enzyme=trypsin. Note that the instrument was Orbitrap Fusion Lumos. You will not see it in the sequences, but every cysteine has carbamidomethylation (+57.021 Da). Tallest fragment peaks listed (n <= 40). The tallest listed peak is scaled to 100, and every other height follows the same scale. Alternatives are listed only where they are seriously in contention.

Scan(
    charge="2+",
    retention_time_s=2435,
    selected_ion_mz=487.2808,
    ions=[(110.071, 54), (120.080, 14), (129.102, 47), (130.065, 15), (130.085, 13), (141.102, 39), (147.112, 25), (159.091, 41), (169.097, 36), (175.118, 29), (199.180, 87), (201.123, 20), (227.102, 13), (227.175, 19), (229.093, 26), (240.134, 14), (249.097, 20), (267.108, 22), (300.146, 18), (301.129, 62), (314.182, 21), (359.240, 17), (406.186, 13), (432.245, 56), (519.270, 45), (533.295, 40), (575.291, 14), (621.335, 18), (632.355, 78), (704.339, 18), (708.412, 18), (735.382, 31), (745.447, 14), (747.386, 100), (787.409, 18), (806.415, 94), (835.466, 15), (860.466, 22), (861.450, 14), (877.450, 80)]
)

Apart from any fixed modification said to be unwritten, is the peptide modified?
Modifications to report: none.

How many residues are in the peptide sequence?
The peptide is 9 residues long.

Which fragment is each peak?
y1: 147.112
y4: 432.245
y5: 533.295
y6: 632.355
y7: 747.386
y8: 860.466
b2: 227.175
y1-H2O: 129.102
y1-NH3: 130.085
a2: 199.180

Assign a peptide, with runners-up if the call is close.
LLDVTPTSK - 0.99

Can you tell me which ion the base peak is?
m/z 747.386 represents y7, namely the last 7 residues (DVTPTSK), charge 1+.